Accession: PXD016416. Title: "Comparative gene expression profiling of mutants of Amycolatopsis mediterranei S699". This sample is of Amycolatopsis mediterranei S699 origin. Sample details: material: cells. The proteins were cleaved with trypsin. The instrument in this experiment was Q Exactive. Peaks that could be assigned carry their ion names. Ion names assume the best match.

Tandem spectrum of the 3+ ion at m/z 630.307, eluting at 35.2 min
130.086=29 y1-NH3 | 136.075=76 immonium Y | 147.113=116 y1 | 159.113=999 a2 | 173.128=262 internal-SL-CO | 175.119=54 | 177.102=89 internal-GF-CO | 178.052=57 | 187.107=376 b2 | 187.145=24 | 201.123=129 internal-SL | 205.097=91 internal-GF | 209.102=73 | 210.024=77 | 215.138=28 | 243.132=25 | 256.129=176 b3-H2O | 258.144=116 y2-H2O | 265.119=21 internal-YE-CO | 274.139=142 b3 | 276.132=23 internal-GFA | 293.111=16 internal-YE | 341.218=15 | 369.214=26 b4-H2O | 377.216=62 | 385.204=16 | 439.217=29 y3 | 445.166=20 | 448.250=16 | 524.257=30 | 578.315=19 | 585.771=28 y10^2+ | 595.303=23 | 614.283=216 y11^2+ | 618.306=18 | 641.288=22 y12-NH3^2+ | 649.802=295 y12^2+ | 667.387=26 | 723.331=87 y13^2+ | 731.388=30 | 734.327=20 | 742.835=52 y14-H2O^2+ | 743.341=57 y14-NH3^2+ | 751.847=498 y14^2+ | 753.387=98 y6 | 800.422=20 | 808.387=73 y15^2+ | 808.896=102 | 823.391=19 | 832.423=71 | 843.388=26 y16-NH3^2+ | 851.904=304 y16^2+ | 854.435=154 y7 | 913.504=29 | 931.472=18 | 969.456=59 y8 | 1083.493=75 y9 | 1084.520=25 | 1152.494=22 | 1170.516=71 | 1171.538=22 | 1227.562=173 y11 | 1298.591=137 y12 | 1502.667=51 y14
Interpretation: SVSLGFAGSNDTGTRYEK [99%]
Monoisotopic mass: 1887.8963 Da
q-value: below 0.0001
From protein: ATP-dependent Clp protease ATP-binding subunit ClpC (RAM_44790, A0A9R0P745)
Protein's organism: Amycolatopsis mediterranei